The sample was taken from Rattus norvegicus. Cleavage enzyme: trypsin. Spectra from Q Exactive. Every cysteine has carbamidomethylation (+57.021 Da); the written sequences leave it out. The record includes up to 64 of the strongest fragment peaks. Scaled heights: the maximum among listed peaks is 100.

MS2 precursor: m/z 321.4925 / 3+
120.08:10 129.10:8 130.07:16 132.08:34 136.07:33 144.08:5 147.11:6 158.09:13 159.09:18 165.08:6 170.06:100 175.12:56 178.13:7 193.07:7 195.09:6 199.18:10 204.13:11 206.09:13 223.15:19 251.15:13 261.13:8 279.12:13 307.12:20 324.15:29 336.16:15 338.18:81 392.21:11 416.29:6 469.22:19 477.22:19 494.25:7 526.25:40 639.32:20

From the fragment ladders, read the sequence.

A neutral mass of 961.456 Da follows from the precursor at m/z 321.4925 with charge 3+.

Reading the y ions from the C-terminus, with water plus a proton (19.018) as the start:
y1 175.12: +156.10 = R
y2 338.18: +163.06 = Y
y3 469.22: +131.04 = M
y4 526.25: +57.03 = G
y5 639.32: +113.07 = L/I
MH+ exceeds the last y ion by 323.14, corresponding to possibly H + W (order not shown)

The b series goes from the N-terminus, and its starting value is a proton (1.007):
b2 324.15: +323.14 = possibly H + W (order not shown)
b4 494.25: +170.10 = possibly A + V, or G + L/I (order not shown)
From the end of the b ladder to the whole peptide (MH+, less water): 450.20 = residues left unassigned

Reading, N- to C-terminus: (323.14 Da)LGMYR (unresolved stretches are given as masses). Each L may be isoleucine.

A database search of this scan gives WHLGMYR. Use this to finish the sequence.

The gap of 323.14 is WH, calculated 323.138.
The whole peptide comes to 961.459 Da, against 961.456 measured.

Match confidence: firm
What each peak is: {"y1": 175.12, "y2": 338.18, "y3": 469.22, "y4": 526.25, "y5": 639.32, "b2": 324.15, "b4": 494.25, "y1-NH3": 158.09, "int(HL-CO)": 223.15, "int(HL)": 251.15, "Y immonium": 136.07, "W immonium": 159.09}